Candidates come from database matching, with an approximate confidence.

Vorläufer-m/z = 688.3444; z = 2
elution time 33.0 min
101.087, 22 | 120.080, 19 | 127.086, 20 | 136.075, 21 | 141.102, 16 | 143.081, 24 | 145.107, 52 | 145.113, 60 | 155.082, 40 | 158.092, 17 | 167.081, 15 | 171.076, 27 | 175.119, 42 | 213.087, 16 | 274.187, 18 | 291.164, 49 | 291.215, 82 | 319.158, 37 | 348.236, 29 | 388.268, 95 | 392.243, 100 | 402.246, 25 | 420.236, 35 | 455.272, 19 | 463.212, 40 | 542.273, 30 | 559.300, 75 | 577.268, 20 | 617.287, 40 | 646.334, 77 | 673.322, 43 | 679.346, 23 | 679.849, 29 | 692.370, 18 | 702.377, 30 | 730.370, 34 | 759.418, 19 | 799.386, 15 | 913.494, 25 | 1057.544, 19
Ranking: {"[iTRAQ4plex]-C[Propionamide]SGPGLSPGMVR": "fairly confident"}
Monoisotopic mass: 1374.6870 Da; Mass error: -9.2 ppm; Intensity explained: 48%; Cleavages seen: 7 of 11; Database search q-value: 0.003; Protein match: Filamin-A (FLNA, P21333); Protein positions: 1453-1464; Neutral mass: 1374.674 Da
Ion assignments:
y6	646.33
y5	559.30
a1	291.16
y1	175.12
b3	463.21
b5	617.29
internal-GP	155.08
b1	319.16
b6	730.37
y5-NH3	542.27
a6	702.38
precursor-H2O++ iso1	679.85
y9	913.49
precursor-H2O++	679.35
internal-GP-CO	127.09
y7	759.42
y11	1057.54
y2	274.19
y1-NH3	158.09
b7-H2O	799.39

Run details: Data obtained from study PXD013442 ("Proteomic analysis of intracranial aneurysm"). The specimen is from Homo sapiens. The sample: material: brain vessel tissue; groups in itraq mix: control and three intracranial aneurysm subgroups (pooled). Digestion: trypsin. Acquisition details: instrument LTQ Orbitrap, fragmentation HCD.